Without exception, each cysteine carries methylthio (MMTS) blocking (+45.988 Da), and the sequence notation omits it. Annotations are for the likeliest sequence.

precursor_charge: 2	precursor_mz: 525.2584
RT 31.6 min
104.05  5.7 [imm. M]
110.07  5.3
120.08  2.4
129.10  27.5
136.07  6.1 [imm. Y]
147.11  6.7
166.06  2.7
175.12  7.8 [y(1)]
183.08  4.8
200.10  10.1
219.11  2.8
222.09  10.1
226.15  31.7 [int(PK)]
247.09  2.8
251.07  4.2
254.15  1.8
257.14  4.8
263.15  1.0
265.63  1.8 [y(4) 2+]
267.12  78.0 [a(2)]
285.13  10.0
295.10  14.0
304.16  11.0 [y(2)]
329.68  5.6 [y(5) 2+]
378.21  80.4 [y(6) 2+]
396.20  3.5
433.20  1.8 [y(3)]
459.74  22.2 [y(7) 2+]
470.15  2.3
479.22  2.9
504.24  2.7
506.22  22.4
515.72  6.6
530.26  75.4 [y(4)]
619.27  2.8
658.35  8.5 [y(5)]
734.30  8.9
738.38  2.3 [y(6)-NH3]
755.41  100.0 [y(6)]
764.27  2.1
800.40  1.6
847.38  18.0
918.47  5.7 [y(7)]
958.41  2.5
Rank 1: MYPKPEER
Est. probability: 0.99
Alternative assignments: none
Chemical formula: C46H72N12O14S; Precursor error: +1.0 ppm; Share of listed intensity explained: 70%; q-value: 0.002; From protein: Peptidase_M13 domain-containing protein (HPBE_LOCUS15601, A0A3P8B1C5); Protein positions: 227-234; Species: Heligmosomoides polygyrus; Residues whose order the peaks leave open: none

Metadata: This sample is of Heligmosomoides polygyrus bakeri origin. Conditions of this sample: material: excretory-secretory products; time: L4 stage (6 days post infection). Digestion: trypsin. MS/MS acquired on LTQ Orbitrap Elite.